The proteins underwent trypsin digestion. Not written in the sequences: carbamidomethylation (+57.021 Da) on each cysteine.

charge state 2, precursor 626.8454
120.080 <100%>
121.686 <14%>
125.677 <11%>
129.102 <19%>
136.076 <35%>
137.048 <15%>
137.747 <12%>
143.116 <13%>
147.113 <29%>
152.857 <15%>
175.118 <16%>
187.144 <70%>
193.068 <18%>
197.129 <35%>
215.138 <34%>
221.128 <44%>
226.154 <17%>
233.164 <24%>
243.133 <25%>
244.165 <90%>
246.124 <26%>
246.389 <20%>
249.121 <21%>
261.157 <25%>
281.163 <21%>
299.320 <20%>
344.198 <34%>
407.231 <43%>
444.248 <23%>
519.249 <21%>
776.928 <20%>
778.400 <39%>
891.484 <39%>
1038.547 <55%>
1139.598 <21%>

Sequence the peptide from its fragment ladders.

The neutral mass is 1251.676 Da for the 2+ precursor at m/z 626.8454.

In the y series, reading runs from the C-terminus and begins at water plus a proton (19.018):
y1 147.113: +128.095 = K
y2 244.165: +97.052 = P
y3 407.231: +163.066 = Y
y 778.400: +371.169 = an unresolved gap
y 891.484: +113.084 = L/I
y 1038.547: +147.063 = F
y 1139.598: +101.051 = T
MH+ minus the last y ion: 113.09 = L/I

What the steps support is LTFL[371.169 Da]YPK; they leave the rest open. Mass does not tell L from I, so L stands for either.

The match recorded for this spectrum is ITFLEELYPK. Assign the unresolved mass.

Gap 371.169 -> EEL (371.169)
Total: 1251.675 Da calculated, 1251.676 Da from the precursor.

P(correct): 99%
Assigned peaks: [(147.11, "y1"), (244.17, "y2"), (407.23, "y3"), (778.40, "y6"), (891.48, "y7"), (1038.55, "y8"), (1139.60, "y9"), (215.14, "b2"), (129.10, "y1-H2O"), (226.15, "y2-H2O"), (197.13, "b2-H2O"), (344.20, "b3-H2O"), (187.14, "a2"), (221.13, "TF-CO internal"), (243.13, "LE internal"), (249.12, "TF internal"), (120.08, "imm(F)"), (136.08, "imm(Y)")]